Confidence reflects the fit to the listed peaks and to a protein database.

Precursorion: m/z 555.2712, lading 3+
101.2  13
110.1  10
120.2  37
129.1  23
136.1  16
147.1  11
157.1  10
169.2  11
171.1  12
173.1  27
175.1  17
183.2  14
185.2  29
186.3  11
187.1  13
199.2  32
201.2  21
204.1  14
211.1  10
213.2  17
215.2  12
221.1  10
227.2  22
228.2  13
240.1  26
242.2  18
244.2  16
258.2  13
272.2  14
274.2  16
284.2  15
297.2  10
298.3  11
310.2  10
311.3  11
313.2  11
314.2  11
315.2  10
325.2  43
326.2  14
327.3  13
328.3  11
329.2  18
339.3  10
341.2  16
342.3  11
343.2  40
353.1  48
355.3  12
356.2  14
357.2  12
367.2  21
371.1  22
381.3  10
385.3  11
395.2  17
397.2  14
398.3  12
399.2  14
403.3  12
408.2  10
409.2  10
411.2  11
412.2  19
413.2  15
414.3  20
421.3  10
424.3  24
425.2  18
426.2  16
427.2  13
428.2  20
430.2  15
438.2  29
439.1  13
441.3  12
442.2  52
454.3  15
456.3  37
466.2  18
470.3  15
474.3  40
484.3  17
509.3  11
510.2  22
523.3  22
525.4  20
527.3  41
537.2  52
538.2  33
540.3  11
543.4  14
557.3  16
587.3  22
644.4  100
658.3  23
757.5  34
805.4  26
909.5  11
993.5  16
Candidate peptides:
1) QDVSLQSTFTW[Trp->Kynurenin]YGK (highly likely)
Elemental formula: C75H110N18O25
Mass error: +1.7 ppm
Share of listed intensity explained: 18%
Bonds covered: 10 of 13
Measured neutral mass: 1662.792 Da
Order not fixed by the main ion series: Q1-D2, S4-L5, S7-T8
Peak annotations: 101.2 a1, 120.2 immonium F, 136.1 immonium Y, 147.1 y1, 204.1 y2, 244.2 b2, 325.2 b3-H2O, 343.2 b3, 367.2 y3, 412.2 b4-H2O, 430.2 b4 or b8++, 543.4 b5, 557.3 y4, 658.3 y5, 805.4 y6, 993.5 y8

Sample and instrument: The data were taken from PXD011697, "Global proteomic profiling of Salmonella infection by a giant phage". Species: Salmonella phage SPN3US. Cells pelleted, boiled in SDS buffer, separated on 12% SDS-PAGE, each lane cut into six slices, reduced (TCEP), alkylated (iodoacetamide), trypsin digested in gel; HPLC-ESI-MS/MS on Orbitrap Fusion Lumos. Sample details: material: cells; medium: M9CA medium with glucose. The proteins were cleaved with trypsin. What were the spectra measured on? Orbitrap Fusion Lumos. Fragments were measured at unit resolution, so match them within 0.5 m/z.